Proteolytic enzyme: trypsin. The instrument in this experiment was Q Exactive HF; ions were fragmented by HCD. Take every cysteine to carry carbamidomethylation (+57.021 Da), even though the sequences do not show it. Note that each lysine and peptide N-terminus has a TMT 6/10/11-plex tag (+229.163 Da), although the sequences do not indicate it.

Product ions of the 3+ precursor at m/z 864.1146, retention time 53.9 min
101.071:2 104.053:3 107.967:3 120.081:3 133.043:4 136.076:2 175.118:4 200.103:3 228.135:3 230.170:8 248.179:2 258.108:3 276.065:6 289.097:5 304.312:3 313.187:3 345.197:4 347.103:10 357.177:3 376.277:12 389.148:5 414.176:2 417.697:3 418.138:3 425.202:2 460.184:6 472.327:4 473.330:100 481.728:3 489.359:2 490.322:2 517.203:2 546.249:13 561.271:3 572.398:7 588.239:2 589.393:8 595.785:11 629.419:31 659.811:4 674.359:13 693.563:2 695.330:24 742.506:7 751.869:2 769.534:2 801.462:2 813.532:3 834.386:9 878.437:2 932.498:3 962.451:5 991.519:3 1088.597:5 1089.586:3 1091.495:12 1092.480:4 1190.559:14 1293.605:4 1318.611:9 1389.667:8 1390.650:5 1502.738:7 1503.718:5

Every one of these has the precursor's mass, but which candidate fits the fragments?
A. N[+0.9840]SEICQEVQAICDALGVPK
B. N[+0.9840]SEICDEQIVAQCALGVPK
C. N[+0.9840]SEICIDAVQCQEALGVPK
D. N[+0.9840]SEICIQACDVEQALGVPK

The answer is A. Matching the b and y ions to the spectrum gives 17 for A, 10 for B, 10 for C and 10 for D.

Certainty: near certain
Peak annotations: 376.277: y1, 473.330: y2, 572.398: y3, 629.419: y4, 742.506: y5, 813.532: y6, 1088.597: y8, 345.197: b1, 561.271: b3, 674.359: b4, 834.386: b5, 962.451: b6, 1091.495: b7, 1190.559: b8, 1318.611: b9, 1389.667: b10, 1502.738: b11, 200.103: internal QA, 228.135: internal VQ, 258.108: internal QE, 276.065: internal CD, 289.097: internal CQ, 313.187: internal QAI, 347.103: internal CDA, 357.177: internal QEV, 389.148: internal ICD, 418.138: internal CQE, 460.184: internal AICD, 101.071: imm Q, 133.043: imm C(cam), 230.170: intact tag